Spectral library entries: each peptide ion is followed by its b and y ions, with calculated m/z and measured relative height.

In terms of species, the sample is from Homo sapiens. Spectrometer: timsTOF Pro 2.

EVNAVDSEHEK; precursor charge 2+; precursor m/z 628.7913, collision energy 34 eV
744.32(100) y6,
914.42(68) y8,
843.38(63) y7,
1028.46(62) y9,
629.29(56) y5

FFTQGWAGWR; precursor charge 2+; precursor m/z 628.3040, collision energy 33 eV
418.22(100) y3,
732.36(66) y6,
860.42(54) y7,
295.14(44) b2,
961.46(43) y8,
489.26(40) y4,
838.39(40) b7,
767.35(29) b6,
1108.53(26) y9,
895.41(23) b8,
675.34(21) y5

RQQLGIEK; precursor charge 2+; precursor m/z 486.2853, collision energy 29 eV
825.46(100) b7,
815.46(82) y7,
276.16(78) y2,
696.42(57) b6,
583.33(54) b5,
413.23(47) b3,
526.31(43) b4

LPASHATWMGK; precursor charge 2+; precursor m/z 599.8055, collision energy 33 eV
282.18(100) b3,
693.34(79) y6,
1052.50(69) b10,
369.21(66) b4,
622.30(60) y5,
577.31(58) b6,
988.47(56) y9,
830.40(54) y7,
864.44(46) b8,
917.43(23) y8,
1085.52(23) y10,
995.48(20) b9